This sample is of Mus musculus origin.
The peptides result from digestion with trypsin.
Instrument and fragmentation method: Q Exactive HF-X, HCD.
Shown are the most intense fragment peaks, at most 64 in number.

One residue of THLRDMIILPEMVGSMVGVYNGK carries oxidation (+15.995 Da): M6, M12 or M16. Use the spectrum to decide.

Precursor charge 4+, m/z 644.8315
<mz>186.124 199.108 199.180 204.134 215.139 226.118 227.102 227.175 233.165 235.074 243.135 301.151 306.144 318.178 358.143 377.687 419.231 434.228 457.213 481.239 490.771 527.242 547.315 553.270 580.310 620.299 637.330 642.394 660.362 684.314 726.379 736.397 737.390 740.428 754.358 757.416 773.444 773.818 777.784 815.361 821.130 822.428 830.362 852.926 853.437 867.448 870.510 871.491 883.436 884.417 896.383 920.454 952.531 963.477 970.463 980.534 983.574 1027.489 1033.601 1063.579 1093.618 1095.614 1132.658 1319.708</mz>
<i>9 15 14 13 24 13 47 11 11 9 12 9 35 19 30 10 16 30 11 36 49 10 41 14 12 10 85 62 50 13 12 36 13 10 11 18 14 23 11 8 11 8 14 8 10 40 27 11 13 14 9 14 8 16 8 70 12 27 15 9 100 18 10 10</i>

The site is M16, that is, THLRDMIILPEMVGSM[Oxidation]VGVYNGK. When tested against y8 at 883.436, y9 at 970.463 and y10 at 1027.489, the placement at M16 holds and the placement at M12 does not. With the modification on M16 there is a fit to b11++ at 660.362, b8 at 980.534 and b9 at 1093.618; with it on M6 there is not.

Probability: 99%
Fragment assignments: 186.12: y2-H2O, 199.11: int PE-CO, 199.18: int II-CO, 204.13: y2, 227.10: int PE, 227.18: int II, 235.07: int SM[Oxidation], 301.15: y3-NH3, 318.18: y3, 358.14: int PEM, 377.69: b6++, 419.23: int VGVY, 434.23: b7++, 457.21: int PEMV, 481.24: y4, 490.77: b8++, 547.32: b9++, 580.31: y5, 620.30: y6-NH3, 637.33: y6, 660.36: b11++, 736.40: y7, 754.36: b6, 867.45: b7, 883.44: y8, 970.46: y9, 980.53: b8, 1027.49: y10, 1093.62: b9, 1319.71: b11